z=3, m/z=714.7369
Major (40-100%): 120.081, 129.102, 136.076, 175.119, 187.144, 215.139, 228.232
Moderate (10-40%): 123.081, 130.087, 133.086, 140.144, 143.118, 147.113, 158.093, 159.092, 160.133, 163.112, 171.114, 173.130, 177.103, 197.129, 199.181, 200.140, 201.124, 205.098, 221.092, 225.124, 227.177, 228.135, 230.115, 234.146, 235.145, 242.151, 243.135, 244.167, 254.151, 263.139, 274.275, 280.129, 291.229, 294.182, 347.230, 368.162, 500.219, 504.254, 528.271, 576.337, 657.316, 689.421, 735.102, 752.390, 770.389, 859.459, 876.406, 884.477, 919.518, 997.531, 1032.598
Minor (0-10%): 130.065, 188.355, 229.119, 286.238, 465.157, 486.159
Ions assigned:
147.113 y1
234.146 y2
347.230 y3
576.337 y5
689.421 y6
919.518 y8
1032.598 y9
528.271 b5
657.316 b6
770.389 b7
997.531 b9
129.102 y1-H2O
130.087 y1-NH3
294.182 b3-H2O
752.390 b7-H2O
171.114 a2
Suggested sequence: PTLTDELLNILTELTQLSK
Reliability: 0.99
Elemental formula: C95H164N22O33
Calculated monoisotopic mass: 2141.1831 Da
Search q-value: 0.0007
Protein match: Acetyl-CoA carboxylase 1 (ACACA, Q13085)
Protein positions: 1053-1071
Organism: Homo sapiens
Measured neutral mass: 2141.189 Da
Cleavage: one end was not made by the enzyme

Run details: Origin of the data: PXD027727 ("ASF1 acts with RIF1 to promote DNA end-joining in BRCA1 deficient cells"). Taxonomy: Homo sapiens. Experimental condition: strain: HEK293T; material: cells; genotype: overexpression of SFB-tagged ASF1A; treatment: bait: SFB-ASF1A; extract: tandem affinity purification. For digestion, trypsin was used. Instrument: Q Exactive HF; fragmentation: HCD.